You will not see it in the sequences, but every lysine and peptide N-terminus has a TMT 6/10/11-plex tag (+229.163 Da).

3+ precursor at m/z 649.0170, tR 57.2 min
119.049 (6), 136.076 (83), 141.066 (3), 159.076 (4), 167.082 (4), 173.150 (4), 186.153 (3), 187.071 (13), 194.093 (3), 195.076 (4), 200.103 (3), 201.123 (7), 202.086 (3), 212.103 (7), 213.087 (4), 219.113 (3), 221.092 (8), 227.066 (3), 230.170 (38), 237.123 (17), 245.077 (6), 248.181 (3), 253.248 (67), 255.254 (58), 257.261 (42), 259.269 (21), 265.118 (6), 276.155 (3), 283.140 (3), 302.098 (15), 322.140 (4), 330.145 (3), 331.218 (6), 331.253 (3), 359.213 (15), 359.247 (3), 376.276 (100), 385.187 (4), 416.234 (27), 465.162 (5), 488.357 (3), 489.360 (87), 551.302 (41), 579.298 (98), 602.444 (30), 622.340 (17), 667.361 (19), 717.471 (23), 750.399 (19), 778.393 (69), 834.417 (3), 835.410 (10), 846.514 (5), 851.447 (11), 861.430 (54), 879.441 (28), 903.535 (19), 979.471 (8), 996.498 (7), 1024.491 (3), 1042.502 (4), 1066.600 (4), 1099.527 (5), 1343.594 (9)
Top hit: EGYAQTYGEDLLK
Assignment confidence: 99%
Also possible: none
Modifications: only the fixed ones
Formula: C82[13C]8H139N17[15N]2O28
Calculated monoisotopic mass: 1944.0246 Da
Mass error: +2.3 ppm
Explained intensity: 73%
Protein match: Annexin (KIW84_022274, A0A9D4YC37)
Location: 51-63
Species: Pisum sativum
Identified fragments: y1 = 376.28, y2 = 489.36, y3 = 602.44, y4 = 717.47, y5 = 846.51, y6 = 903.54, y7 = 1066.60, b1 = 359.21, b2 = 416.23, b3 = 579.30, b5 = 778.39, b6 = 879.44, b7 = 1042.50, b8 = 1099.53, b10 = 1343.59, y1-NH3 = 359.25, b6-H2O = 861.43, b7-H2O = 1024.49, a1 = 331.22, a3 = 551.30, a5 = 750.40, a6 = 851.45, internal GE-CO = 159.08, internal GE = 187.07, internal AQ = 200.10, internal GY = 221.09, internal ED-H2O = 227.07, internal TY-CO = 237.12, internal ED = 245.08, internal TY = 265.12, internal GED = 302.10, internal TYG = 322.14, internal YGED = 465.16, immonium Y = 136.08, intact tag = 230.17

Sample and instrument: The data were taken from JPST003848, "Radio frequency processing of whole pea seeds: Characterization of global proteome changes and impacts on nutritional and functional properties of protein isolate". Sample from Lathyrus oleraceus subsp. oleraceus. Protein isolate from pea seeds, TMT labelling, fractionation into 8 fractions per plex, LC-MS/MS on Q Exactive. Sample conditions: material: seed protein isolate. The protease here was trypsin. The measurements were made on Q Exactive.